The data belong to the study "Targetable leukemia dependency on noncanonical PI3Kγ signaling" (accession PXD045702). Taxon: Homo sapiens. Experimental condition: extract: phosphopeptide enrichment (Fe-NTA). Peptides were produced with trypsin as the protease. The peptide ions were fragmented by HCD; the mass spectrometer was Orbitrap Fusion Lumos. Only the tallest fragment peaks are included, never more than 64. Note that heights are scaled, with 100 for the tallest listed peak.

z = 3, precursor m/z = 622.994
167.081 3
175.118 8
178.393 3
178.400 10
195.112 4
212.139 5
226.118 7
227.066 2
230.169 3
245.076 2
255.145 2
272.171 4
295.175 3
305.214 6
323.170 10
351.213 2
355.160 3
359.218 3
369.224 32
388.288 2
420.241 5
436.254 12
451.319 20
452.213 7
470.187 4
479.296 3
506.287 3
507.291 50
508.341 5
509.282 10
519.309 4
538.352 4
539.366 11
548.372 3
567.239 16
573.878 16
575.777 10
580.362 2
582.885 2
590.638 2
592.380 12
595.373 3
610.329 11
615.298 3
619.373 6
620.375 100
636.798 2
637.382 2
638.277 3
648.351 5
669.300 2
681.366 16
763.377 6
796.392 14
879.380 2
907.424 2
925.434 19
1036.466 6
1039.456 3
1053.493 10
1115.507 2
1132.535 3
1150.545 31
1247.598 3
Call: [+304.2071]-MALPPQEDATAS[-18.0106]PPR (medium, 70%); [+304.2071]-MALPPQEDAT[-18.0106]ASPPR (very low, 15%)
From protein: Serine/arginine repetitive matrix protein 2 (SRRM2, Q9UQ35)
Position in protein: 1168-1182
Annotation, assuming the first: {"175.118": "y1", "272.171": "y2", "369.224": "y3", "509.282": "y5", "255.145": "y5++", "610.329": "y6", "681.366": "y7", "796.392": "y8", "925.434": "y9", "1053.493": "y10", "1150.545": "y11", "575.777": "y11++", "1247.598": "y12", "436.254": "b1", "507.291": "b2", "620.375": "b3", "351.213": "y3-H2O", "907.424": "y9-H2O", "1036.466": "y10-NH3", "1132.535": "y11-H2O", "615.298": "y12-H2O++", "479.296": "a2", "592.380": "a3", "167.081": "internal-S[-18.0106]P", "195.112": "internal-PP", "226.118": "internal-PQ", "227.066": "internal-ED-H2O", "245.076": "internal-ED", "323.170": "internal-PPQ", "355.160": "internal-PQE", "452.213": "internal-PPQE", "470.187": "internal-PQED", "567.239": "internal-PPQED", "638.277": "internal-PPQEDA", "305.214": "whole tag"}